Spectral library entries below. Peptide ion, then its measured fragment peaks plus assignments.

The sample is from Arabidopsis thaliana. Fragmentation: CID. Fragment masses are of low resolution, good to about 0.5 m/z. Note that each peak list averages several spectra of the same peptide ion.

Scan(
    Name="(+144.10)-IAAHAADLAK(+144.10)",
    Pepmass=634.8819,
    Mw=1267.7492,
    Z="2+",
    peaks=[(291.32, 2515, "y1"), (329.33, 1068, "b2"), (362.33, 1777, "y2"), (400.35, 4329, "b3"), (401.33, 644, "b3 isotope"), (467.66, 325), (475.36, 6567, "y3"), (476.40, 1371, "y3 isotope"), (506.49, 1531, "y9++"), (508.32, 319), (509.37, 2898, "a4"), (519.48, 407, "b4-H2O"), (562.60, 714), (563.42, 505), (571.60, 623), (574.58, 2842), (575.47, 715), (577.46, 493), (589.38, 658), (590.39, 3184, "y4"), (591.44, 1305, "y4 isotope"), (597.71, 201), (602.19, 706), (603.12, 741), (608.36, 4785, "b5"), (616.46, 1970), (626.09, 7969, "p-H2O++"), (646.49, 181), (661.45, 5845, "y5"), (662.47, 1649, "y5 isotope"), (678.41, 231), (679.44, 1849, "b6"), (680.44, 685, "b6 isotope"), (731.55, 427), (732.47, 8291, "y6"), (733.53, 2544, "y6 isotope"), (794.48, 6919, "b7"), (795.47, 2213, "b7 isotope"), (850.50, 531), (861.76, 267), (869.55, 10000, "y7"), (870.58, 4622, "y7 isotope"), (871.55, 670), (878.63, 1643), (879.72, 1000), (907.57, 1458, "b8"), (908.52, 580, "b8 isotope"), (939.56, 181), (940.57, 2727, "y8"), (941.56, 1042, "y8 isotope"), (978.57, 2023, "b9"), (979.54, 938, "b9 isotope"), (1011.56, 4246, "y9"), (1012.54, 1605, "y9 isotope"), (1122.62, 475), (1123.63, 656), (1124.64, 3125), (1125.61, 1921), (1230.77, 397)]
)
ID confidence: 99%

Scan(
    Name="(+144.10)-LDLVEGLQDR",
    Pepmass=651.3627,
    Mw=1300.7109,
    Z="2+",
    peaks=[(373.27, 5308, "b2"), (404.39, 339), (418.24, 679, "y3"), (438.34, 461), (486.32, 5547, "b3"), (487.32, 1207, "b3 isotope"), (488.37, 251), (531.35, 588, "y4"), (551.43, 803), (585.39, 5693, "b4"), (586.39, 1255, "b4 isotope"), (588.30, 8779, "y5"), (589.29, 2349, "y5 isotope"), (602.48, 684), (604.34, 337), (605.40, 721), (607.39, 839), (610.45, 741), (629.63, 1829), (633.37, 3181), (634.45, 1097), (635.38, 762), (636.17, 3320), (636.89, 2705), (699.40, 876, "y6-H2O"), (713.51, 284), (714.45, 5229, "b5"), (715.44, 1487, "b5 isotope"), (717.34, 10000, "y6"), (718.32, 3030, "y6 isotope"), (771.47, 1541, "b6"), (816.42, 7480, "y7"), (817.39, 2729, "y7 isotope"), (884.46, 966, "b7"), (885.53, 558, "b7 isotope"), (914.42, 1589), (915.43, 288), (929.48, 7114, "y8"), (930.47, 3147, "y8 isotope"), (956.77, 667), (1044.47, 5459, "y9"), (1045.48, 2494, "y9 isotope"), (1126.62, 274), (1127.60, 2196, "b9"), (1128.60, 1070, "b9 isotope"), (1157.57, 3770), (1158.54, 2269)]
)
ID confidence: 99%

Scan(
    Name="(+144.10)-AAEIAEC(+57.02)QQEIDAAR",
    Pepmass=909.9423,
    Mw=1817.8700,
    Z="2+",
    peaks=[(291.28, 590), (317.23, 1320, "y3"), (416.27, 5386, "b3"), (417.32, 627, "b3 isotope"), (432.26, 1659, "y4"), (501.32, 815, "a4"), (529.30, 4634, "b4"), (530.28, 837, "b4 isotope"), (545.38, 1174, "y5"), (600.38, 3516, "b5"), (601.45, 721, "b5 isotope"), (663.40, 779), (674.35, 2019, "y6"), (729.43, 4216, "b6"), (730.42, 949, "b6 isotope"), (785.51, 578, "y7-NH3"), (792.45, 1315), (802.45, 1971, "y7"), (803.41, 576, "y7 isotope"), (827.48, 1504), (828.51, 900), (845.60, 635), (846.60, 703), (863.50, 672), (864.61, 1412), (865.54, 1364), (873.47, 909), (877.32, 1533), (878.14, 1285), (886.78, 773), (887.65, 1154), (888.54, 580), (889.46, 1683, "b7"), (891.54, 5781), (892.49, 4583), (893.46, 1172), (900.35, 1848), (901.21, 4102, "p-H2O++"), (930.45, 1159, "y8"), (1017.47, 1320, "b8"), (1090.48, 5806, "y9"), (1091.49, 2135, "y9 isotope"), (1145.61, 1375, "b9"), (1201.58, 1040, "y10-H2O"), (1219.54, 6445, "y10"), (1220.60, 4082, "y10 isotope"), (1273.54, 802, "y11-NH3"), (1274.57, 2223, "b10"), (1275.58, 1082, "b10 isotope"), (1290.60, 10000, "y11"), (1291.56, 5396, "y11 isotope"), (1387.67, 2041, "b11"), (1388.70, 991, "b11 isotope"), (1403.67, 3274, "y12"), (1404.64, 1890, "y12 isotope"), (1503.73, 1281), (1532.78, 946, "y13"), (1533.73, 581, "y13 isotope"), (1573.76, 679, "b13"), (1603.83, 967, "y14"), (1604.80, 1132, "y14 isotope"), (1644.77, 684, "b14"), (1674.79, 1161), (1675.80, 862)]
)
ID confidence: 99%